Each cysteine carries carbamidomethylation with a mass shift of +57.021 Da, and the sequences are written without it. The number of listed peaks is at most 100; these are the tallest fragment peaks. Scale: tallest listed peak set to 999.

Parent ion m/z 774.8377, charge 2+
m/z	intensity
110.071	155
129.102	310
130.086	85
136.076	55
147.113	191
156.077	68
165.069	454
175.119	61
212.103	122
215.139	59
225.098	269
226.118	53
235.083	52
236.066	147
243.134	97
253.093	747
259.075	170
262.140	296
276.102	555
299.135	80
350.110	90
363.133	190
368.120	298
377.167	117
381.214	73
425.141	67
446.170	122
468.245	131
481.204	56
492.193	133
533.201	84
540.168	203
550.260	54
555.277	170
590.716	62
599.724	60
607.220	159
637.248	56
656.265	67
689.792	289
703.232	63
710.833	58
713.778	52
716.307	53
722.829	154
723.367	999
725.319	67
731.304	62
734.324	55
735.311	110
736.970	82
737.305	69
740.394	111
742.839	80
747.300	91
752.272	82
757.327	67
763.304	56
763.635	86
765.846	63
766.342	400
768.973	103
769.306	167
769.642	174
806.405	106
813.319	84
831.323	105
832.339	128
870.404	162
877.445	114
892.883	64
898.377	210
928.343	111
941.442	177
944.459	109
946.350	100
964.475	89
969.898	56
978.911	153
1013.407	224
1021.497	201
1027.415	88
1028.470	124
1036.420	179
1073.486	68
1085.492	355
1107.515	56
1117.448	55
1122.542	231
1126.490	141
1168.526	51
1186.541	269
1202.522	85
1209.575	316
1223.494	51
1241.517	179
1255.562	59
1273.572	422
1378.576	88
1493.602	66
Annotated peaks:
y1-H2O: 129.10
y1-NH3: 130.09
y1: 147.11
b2-CH4SO: 212.10
b2-NH3: 259.08
b2: 276.10
b3-CH4SO: 299.14
b3: 363.13
y3: 381.21
b4-H2O: 446.17
y4: 468.25
y5: 555.28
y7: 723.37
parent-CH4SO²⁺: 742.84
y8-CH4SO: 806.41
y8: 870.40
y9-CH4SO: 877.45
y9: 941.44
y10-CH4SO: 964.48
y11-CH4SO: 1021.50
y10: 1028.47
y11: 1085.49
y12-CH4SO: 1122.54
y12-H2O: 1168.53
y12: 1186.54
y13-CH4SO: 1209.58
y13-H2O: 1255.56
y13: 1273.57
ID: M[+15.9949]QSTGSAM[+15.9949]PASSSFK
Match confidence: secure
Mods: oxidation on M1 and oxidation on M8
Chemical formula: C62H101N17O25S2
Monoisotopic mass: 1547.6596 Da
Matched intensity: 40%
Source protein: Centrosomal protein of 170 kDa (Cep170, Q6A065)
Species: Mus musculus
Observed mass: 1547.661 Da

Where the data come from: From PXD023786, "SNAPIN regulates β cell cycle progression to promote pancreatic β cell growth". The sample was obtained from Mus musculus. Anti-Flag immunoprecipitation eluates from Min6 cells were reduced with DTT, alkylated with iodoacetamide, digested with trypsin on 10 kDa filters (FASP), desalted on StageTips, and analysed by shotgun LC-MS/MS on an Orbitrap Fusion Lumos. Cleavage enzyme: trypsin. MS2 spectra: HCD, acquired on Orbitrap Fusion Lumos.